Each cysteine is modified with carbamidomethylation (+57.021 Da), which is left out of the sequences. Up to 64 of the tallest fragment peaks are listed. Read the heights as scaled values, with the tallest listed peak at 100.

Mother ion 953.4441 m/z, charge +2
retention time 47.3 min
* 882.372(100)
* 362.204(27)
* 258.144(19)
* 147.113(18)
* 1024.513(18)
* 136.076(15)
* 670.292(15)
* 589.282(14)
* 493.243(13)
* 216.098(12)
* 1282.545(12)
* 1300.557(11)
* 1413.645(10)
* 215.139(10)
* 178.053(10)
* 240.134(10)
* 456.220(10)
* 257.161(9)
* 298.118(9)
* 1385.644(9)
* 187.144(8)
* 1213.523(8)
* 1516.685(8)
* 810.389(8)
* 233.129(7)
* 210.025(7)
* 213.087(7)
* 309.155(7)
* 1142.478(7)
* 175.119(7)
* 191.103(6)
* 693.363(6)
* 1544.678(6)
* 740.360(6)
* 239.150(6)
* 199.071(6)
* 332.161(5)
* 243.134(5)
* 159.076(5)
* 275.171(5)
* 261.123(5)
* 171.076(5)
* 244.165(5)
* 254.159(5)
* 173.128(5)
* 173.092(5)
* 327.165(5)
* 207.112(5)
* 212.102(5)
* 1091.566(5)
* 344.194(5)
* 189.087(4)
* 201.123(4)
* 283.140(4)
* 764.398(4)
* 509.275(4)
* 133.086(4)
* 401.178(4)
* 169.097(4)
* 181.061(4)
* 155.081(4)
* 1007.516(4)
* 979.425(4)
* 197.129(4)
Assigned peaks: 147.113 [y1 +K], 275.171 [y2 +Q], 362.204 [y3 +S], 493.243 [y4 +M], 693.363 [y6 +SL], 764.398 [y7 +A], 1024.513 [y9 +PY], 740.360 [y13++], 298.118 [b2 +[Gln->pyro-Glu]-QW], 670.292 [b5 +ESR], 882.372 [b7 +PD], 979.425 [b8 +P], 1142.478 [b9 +Y], 1213.523 [b10 +A], 1300.557 [b11 +S], 1413.645 [b12 +L], 1544.678 [b13 +M], 257.161 [y2-H2O], 258.144 [y2-NH3], 344.194 [y3-H2O], 1282.545 [b11-H2O], 1385.644 [a12], 1516.685 [a13], 159.076 [internal AS], 173.128 [internal SL-CO], 201.123 [internal SL], 213.087 [internal PD], 216.098 [internal SQ], 233.129 [internal PY-CO], 254.159 [internal RP], 261.123 [internal PY], 332.161 [internal PYA], 456.220 [internal SRPD], 136.076 [immonium Y]
Rank 1: [Gln->pyro-Glu]-QWESRPDPYASLMSQK
How sure: firm, 99%
Alternatives: none close
Precursor error: +0.5 ppm; Share of listed intensity explained: 70%; Bond coverage: 12 of 15; Measured neutral mass: 1904.874 Da

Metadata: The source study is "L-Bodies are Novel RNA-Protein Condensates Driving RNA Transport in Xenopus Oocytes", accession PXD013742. Taxonomy: Xenopus laevis. The study isolates L-bodies, RNA-protein condensates involved in RNA localization in Xenopus oocytes, and characterizes their proteome. Cross-linked stage II oocyte lysate was separated by size-exclusion chromatography, and void-volume fraction pools were immunoprecipitated with antibodies against an hnRNP protein or Staufen, or with control IgG, for LC-MS/MS. Experimental condition: material: oocyte lysate, cross-linked, size-exclusion void-volume fractions; time: stage II oocyte. Proteolysis: trypsin. Run on Q Exactive.